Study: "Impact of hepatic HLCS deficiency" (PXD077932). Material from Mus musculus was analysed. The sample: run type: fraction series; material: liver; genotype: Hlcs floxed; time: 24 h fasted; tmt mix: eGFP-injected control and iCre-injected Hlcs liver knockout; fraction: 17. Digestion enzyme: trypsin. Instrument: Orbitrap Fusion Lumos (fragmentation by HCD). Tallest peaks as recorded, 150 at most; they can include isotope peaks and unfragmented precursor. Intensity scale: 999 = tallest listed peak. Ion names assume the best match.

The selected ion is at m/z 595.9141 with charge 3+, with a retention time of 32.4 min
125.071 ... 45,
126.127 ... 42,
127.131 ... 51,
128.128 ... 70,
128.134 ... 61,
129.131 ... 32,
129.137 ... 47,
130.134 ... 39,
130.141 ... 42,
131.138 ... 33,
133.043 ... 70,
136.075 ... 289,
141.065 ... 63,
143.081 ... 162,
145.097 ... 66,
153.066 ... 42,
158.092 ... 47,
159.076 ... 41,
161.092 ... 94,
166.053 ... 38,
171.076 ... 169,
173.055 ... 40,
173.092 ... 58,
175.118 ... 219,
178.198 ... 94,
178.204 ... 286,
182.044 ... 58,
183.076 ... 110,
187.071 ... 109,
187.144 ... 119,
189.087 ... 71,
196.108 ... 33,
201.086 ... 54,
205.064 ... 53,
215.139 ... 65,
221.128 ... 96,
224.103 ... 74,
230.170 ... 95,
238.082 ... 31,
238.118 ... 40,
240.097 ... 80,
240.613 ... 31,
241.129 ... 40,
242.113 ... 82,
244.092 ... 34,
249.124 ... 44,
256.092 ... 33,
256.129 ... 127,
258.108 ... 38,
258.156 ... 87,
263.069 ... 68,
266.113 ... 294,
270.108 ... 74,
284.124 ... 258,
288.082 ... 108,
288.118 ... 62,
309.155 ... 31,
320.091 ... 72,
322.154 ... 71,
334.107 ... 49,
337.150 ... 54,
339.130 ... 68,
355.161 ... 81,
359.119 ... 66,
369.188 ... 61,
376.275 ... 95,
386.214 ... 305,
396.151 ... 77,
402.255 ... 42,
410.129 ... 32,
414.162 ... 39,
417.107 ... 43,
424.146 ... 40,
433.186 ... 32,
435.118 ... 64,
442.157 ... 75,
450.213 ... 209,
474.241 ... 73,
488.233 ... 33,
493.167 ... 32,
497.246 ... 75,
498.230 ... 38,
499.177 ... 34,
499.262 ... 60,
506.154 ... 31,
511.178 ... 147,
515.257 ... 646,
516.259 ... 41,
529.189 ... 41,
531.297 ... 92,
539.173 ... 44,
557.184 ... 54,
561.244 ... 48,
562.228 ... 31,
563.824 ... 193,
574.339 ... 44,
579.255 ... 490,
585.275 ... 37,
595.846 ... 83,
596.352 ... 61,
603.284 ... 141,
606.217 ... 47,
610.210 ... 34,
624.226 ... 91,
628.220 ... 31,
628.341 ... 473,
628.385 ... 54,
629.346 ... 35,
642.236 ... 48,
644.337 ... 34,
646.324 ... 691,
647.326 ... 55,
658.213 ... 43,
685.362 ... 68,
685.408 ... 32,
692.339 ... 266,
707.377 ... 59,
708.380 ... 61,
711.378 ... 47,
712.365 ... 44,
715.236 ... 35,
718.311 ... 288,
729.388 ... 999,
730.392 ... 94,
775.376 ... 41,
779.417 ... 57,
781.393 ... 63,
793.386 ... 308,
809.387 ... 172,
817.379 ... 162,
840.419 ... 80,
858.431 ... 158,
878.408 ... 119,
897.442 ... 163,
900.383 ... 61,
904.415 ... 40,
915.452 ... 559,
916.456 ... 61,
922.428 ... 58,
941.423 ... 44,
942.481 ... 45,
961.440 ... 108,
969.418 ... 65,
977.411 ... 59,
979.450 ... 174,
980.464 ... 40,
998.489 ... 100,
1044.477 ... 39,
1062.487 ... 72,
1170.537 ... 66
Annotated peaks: 175.118 [y1 +R], 322.154 [y2 +M(+15.99)], 450.213 [y3 +Q], 579.255 [y4 +E], 692.339 [y5 +L], 793.386 [y6 +T], 922.428 [y7 +E], 979.450 [y8 +G], 201.086 [b2 +(+42.01)-AS], 158.092 [y1-NH3], 258.156 [y2-CH4SO], 153.066 [y2-NH3++], 386.214 [y3-CH4SO], 433.186 [y3-NH3], 515.257 [y4-CH4SO], 561.244 [y4-H2O], 562.228 [y4-NH3], 628.341 [y5-CH4SO], 729.388 [y6-CH4SO], 775.376 [y6-H2O], 858.431 [y7-CH4SO], 904.415 [y7-H2O], 915.452 [y8-CH4SO], 961.440 [y8-H2O], 1062.487 [y9-CH4SO], 183.076 [b2-H2O], 284.124 [b3-H2O], 355.161 [b4-H2O], 642.236 [b7-H2O], 173.092 [a2], 126.127 [reporter], 127.131 [reporter], 128.128 [reporter], 128.134 [reporter], 129.131 [reporter], 129.137 [reporter], 130.134 [reporter], 130.141 [reporter], 131.138 [reporter], 516.259 [y4-CH4SO 13C], 629.346 [y5-CH4SO 13C], 730.392 [y6-CH4SO 13C], 916.456 [y8-CH4SO 13C]
Top candidate: (+42.01)-ASTADGDM(+15.99)GETLEQM(+15.99)R
Est. probability: 99%
Modified residues: acetylation on the N-terminus, oxidation on M8 and oxidation on M15
Elemental formula: C68H112N20O32S2
Calculated monoisotopic mass: 1784.7193 Da
Matched intensity: 44%
Protein match: Lysophospholipid acyltransferase 5 (Lpcat3, Q91V01)
Protein's organism: Mus musculus